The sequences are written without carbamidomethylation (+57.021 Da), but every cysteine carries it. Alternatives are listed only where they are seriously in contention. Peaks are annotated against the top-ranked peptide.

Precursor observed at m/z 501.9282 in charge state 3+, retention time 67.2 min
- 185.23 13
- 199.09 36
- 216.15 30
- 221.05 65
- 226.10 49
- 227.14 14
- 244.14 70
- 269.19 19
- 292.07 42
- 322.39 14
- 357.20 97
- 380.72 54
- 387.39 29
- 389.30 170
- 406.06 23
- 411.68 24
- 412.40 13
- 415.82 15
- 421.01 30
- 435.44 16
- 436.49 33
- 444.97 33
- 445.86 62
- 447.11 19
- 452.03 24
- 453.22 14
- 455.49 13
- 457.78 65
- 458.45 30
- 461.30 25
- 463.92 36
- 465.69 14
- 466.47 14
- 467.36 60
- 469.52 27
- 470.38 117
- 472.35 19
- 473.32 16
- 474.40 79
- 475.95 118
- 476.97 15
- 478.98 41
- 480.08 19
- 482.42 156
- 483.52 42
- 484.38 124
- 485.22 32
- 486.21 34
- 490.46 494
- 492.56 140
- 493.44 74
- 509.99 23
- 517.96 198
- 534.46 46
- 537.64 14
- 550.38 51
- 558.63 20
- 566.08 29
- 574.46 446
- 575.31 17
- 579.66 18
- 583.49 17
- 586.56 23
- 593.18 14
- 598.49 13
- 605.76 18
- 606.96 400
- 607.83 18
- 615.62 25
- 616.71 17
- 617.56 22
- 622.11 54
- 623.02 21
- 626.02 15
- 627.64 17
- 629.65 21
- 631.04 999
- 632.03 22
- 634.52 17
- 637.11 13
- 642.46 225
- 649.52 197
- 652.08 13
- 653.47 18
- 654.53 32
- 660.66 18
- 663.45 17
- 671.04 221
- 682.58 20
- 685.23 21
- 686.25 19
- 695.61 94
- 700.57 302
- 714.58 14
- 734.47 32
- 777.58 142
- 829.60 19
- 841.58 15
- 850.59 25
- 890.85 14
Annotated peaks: 550.38 y4; 474.40 y7++ +HFI; 517.96 y8++ +S; 574.46 y9++ +L; 631.04 y10++ +L; 695.61 y11++ +E; 244.14 b2 +NE; 357.20 b3 +L; 470.38 b4 +L; 226.10 b2-H2O; 216.15 a2
Possible peptides:
1. NELLSHFINHNR[Label:13C(6)15N(4)] (confidence 99%)
Formula: C59[13C]6H100N18[15N]4O19
Calculated monoisotopic mass: 1502.7618 Da
Explained intensity: 32%
Bonds covered: 6 of 11
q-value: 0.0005
Protein: Putative competence-damage inducible protein (cinA, A0A0H3K8B0)
Order not fixed by the main ion series: H6-I8, N9-R12

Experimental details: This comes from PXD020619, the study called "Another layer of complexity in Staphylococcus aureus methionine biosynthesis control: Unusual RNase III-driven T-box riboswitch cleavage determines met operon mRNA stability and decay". The biological material was derived from Staphylococcus aureus subsp. aureus str. Newman. The digest was prepared with trypsin. Which fragmentation method? CID. Fragment tolerance: 0.5 m/z.